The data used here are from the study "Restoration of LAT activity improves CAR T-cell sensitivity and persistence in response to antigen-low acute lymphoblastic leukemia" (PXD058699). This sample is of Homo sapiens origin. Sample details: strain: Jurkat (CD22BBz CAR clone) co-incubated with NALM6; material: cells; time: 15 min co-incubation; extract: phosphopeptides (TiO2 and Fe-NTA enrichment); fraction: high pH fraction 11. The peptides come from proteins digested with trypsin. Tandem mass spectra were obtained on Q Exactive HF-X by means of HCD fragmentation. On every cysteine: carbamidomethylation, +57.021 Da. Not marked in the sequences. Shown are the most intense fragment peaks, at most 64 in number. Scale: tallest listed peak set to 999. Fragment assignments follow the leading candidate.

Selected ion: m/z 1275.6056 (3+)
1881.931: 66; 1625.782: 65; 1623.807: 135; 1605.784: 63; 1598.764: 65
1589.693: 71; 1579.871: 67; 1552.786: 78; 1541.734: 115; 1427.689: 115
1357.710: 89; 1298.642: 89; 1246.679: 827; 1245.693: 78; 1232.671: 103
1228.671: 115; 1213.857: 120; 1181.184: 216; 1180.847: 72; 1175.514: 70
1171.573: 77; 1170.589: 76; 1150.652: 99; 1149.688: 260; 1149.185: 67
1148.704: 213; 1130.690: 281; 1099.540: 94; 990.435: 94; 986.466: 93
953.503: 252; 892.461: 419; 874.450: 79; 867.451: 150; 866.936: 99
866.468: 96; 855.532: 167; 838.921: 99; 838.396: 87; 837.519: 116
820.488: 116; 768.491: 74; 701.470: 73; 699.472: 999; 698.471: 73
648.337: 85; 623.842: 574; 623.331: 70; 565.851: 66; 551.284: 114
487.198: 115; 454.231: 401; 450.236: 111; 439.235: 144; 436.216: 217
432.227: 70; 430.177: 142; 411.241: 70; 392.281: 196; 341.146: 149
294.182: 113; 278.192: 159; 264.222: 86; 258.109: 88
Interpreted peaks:
264.222 y2 +LK(+4.03)
392.281 y4 +GA
699.472 y7 +PPL
866.468 y8 +S(+79.97)
953.503 y9 +S
1246.679 y12 +PPV
623.842 y12^2
866.936 y17^2
258.109 b3 +EGA
990.435 b9
768.491 y8-H3PO4
855.532 y9-H3PO4
1148.704 y12-H3PO4
1228.671 y12-H2O
1357.710 y13-NH3
454.231 b5-H3PO4
551.284 b6-H3PO4
648.337 b7-H3PO4
892.461 b9-H3PO4
1623.807 b16-H3PO4
294.182 internal PPV
430.177 internal PGM(+15.99)Q
439.235 internal PPPF
Best match: EGALT(+79.97)PPPFPSSFELAQENGPGM(+15.99)QPPVSS(+79.97)PPLGALK(+4.03), 85%; alternatively other, 15%
Elemental formula: C165H252[2H]4N40O58P2S
Mass error: +5.0 ppm
Matched intensity: 56%
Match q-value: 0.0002
Protein: Zinc finger protein 687 (ZNF687, Q8N1G0)
Location: 187-222
Taxon: Homo sapiens
Neutral mass: 3823.795 Da
Order taken from the database: E1-A3, L4-F9, P10-N19, G20-Q24, P25-V27, P30-L32, G33-A34, L35-K36